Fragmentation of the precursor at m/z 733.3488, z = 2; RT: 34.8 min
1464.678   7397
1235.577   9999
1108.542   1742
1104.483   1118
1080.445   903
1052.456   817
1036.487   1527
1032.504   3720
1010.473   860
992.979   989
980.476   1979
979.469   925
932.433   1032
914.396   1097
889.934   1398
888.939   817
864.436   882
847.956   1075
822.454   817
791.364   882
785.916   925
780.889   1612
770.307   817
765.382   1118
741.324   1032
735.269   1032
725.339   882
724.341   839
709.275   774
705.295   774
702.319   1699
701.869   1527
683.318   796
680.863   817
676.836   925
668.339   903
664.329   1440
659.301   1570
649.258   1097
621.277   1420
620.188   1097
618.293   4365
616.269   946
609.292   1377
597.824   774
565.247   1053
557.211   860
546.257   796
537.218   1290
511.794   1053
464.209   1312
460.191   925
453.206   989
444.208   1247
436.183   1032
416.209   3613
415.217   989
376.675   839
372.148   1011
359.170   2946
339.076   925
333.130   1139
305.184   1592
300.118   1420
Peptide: MVQAGDVTFTPDGK
Probability: 0.99
PTMs: none; Elemental formula: C63H100N16O22S; Theoretical neutral mass: 1464.6919 Da; Error: -6.0 ppm; Stretches of unproven order: M1-V2, F9-T10, P11-K14
Interpreted peaks:
y12	1235.577
y12^2	618.293
y4	416.209
b3	359.170
y13-NH3^2	659.301
y10	1036.487
y6	664.329
y12-H2O^2	609.292
y7	765.382
internal QAGD	372.148
y9	979.469
y8	864.436
parent-H2O^2	724.341
b7-H2O	683.318

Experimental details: Digestion protease: trypsin.